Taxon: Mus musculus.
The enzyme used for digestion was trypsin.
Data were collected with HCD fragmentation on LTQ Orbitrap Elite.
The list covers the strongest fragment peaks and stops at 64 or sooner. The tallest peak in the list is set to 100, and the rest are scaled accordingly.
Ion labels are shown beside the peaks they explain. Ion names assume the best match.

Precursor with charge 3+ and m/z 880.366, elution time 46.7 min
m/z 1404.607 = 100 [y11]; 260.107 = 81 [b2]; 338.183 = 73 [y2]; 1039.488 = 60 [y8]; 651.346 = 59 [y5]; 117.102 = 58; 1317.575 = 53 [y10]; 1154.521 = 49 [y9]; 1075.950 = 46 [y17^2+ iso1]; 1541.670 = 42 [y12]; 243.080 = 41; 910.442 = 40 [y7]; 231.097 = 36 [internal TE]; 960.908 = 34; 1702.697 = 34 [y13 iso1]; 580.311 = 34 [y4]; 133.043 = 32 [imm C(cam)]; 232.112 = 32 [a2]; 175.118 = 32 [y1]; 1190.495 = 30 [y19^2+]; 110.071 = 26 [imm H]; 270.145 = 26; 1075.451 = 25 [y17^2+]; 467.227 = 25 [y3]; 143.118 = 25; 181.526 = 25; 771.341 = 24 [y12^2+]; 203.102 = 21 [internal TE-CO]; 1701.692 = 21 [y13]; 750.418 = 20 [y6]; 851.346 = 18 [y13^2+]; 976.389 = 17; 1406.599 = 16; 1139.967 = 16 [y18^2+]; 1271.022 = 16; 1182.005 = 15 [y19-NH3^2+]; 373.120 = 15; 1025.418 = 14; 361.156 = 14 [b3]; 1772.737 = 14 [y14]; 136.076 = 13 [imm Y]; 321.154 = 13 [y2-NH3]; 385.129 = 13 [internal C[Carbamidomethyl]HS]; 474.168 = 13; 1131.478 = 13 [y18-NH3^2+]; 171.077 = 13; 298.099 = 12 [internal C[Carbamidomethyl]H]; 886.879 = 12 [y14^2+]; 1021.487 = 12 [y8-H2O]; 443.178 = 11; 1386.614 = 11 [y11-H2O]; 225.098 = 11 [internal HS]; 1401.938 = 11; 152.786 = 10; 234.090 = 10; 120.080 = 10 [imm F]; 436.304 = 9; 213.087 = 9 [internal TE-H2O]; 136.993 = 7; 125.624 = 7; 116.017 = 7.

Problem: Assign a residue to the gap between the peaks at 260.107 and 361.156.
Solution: It works out to 101.049, which fits threonine (T) (residue mass 101.048).

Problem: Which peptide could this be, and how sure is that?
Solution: VC[Carbamidomethyl]TETEFAC[Carbamidomethyl]HSYN[Deamidated]EC[Carbamidomethyl]VALEYR - 0.99